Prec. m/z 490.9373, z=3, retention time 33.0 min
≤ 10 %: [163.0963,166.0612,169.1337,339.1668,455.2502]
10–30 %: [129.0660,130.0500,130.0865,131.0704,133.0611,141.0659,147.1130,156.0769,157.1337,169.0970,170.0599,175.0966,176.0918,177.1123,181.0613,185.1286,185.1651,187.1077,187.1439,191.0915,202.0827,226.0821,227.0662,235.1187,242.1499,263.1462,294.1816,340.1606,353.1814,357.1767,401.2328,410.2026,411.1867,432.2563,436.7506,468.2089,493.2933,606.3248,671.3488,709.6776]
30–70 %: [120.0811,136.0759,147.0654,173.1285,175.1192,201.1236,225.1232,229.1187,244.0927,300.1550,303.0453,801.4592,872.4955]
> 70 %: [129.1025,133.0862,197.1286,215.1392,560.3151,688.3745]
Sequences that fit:
- ELQDLALQGAKER 99%
Calculated monoisotopic mass: 1469.7838 Da
Precursor mass error: +4.3 ppm
Matched intensity: 34%
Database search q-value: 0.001
From protein: Chromogranin-A (CHGA, P10645)
Organism: Homo sapiens
Measured neutral mass: 1469.790 Da
Residues the ladder does not order: E1-D4, G9-A10, K11-E12
Peak identities:
175.1192 y1 +R
432.2563 y3 +KE
560.3151 y5 +GA
688.3745 y6 +Q
801.4592 y7 +L
401.2328 y7++
872.4955 y8 +A
436.7506 y8++
493.2933 y9++ +L
671.3488 y6-NH3
606.3248 y11-NH3++
225.1232 b2-H2O
353.1814 b3-H2O
468.2089 b4-H2O
215.1392 a2
300.1550 internal DLA
357.1767 internal LQD

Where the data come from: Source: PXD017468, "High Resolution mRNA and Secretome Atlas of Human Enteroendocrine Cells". The sample comes from Homo sapiens. Sample conditions: material: organoid conditioned medium; treatment: forskolin; dose: 10 µM; time: 24 h secretion after 5 days differentiation; extract: 10 kDa filtrate, endogenous peptides. The proteins had been digested by trypsin. Measured on Q Exactive HF (HCD).